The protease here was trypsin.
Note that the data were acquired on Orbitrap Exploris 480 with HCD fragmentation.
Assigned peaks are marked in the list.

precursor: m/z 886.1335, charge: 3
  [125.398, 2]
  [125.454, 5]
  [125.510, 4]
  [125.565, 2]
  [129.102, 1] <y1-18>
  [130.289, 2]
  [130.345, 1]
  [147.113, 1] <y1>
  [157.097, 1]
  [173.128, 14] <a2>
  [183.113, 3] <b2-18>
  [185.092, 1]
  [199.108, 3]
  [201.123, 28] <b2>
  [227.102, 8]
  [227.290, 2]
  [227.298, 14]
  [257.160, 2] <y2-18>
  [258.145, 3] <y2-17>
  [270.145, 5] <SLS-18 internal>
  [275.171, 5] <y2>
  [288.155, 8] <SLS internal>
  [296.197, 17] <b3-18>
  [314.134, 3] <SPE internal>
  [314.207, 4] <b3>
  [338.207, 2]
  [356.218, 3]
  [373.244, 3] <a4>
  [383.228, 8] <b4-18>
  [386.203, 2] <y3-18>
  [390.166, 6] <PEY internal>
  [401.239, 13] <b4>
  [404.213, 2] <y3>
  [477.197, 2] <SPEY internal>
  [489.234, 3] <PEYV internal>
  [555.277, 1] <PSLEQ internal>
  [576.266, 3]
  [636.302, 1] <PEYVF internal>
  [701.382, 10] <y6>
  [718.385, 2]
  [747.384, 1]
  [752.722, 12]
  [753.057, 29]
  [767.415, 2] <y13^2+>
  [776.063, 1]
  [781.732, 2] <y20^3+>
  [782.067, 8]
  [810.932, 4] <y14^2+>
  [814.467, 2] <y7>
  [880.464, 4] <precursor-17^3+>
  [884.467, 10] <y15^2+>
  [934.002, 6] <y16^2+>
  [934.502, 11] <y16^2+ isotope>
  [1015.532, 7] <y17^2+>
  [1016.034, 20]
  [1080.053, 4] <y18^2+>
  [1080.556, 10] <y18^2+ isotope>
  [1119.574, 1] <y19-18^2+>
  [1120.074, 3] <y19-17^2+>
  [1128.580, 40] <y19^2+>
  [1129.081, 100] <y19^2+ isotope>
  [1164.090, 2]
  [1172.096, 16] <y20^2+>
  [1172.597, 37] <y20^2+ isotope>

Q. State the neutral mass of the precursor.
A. 2655.379 Da, where the mass equals 3 times (m/z − 1.00728).

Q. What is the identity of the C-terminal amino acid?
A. Lysine (K)

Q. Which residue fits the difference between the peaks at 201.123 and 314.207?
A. gap=113.084; residue=leucine or isoleucine (L/I); residue mass=113.084

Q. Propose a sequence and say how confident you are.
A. ISLSPEYVFSVSTFRELPSLEQK
Certainty: 0.99